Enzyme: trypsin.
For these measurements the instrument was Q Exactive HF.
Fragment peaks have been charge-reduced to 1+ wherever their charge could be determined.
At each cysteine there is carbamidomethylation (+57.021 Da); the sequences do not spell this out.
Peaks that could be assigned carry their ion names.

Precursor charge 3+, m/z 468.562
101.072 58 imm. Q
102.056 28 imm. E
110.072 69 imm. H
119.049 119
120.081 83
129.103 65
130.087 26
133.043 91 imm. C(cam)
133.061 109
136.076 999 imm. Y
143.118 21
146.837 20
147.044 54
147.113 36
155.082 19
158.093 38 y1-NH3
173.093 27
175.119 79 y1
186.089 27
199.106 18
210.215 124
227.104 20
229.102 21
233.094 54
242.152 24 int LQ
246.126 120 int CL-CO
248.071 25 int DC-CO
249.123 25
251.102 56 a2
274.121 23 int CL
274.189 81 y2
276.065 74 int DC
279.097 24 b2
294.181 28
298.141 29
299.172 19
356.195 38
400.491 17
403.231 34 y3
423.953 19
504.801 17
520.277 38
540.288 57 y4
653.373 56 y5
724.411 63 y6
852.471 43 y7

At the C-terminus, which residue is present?
R, that is, arginine.

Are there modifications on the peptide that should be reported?
None to report.

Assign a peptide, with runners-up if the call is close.
YDCLQALHEVR (confidence 99%)

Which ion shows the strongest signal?
Assignment for m/z 136.076: imm. Y, i.e. the immonium ion of tyrosine.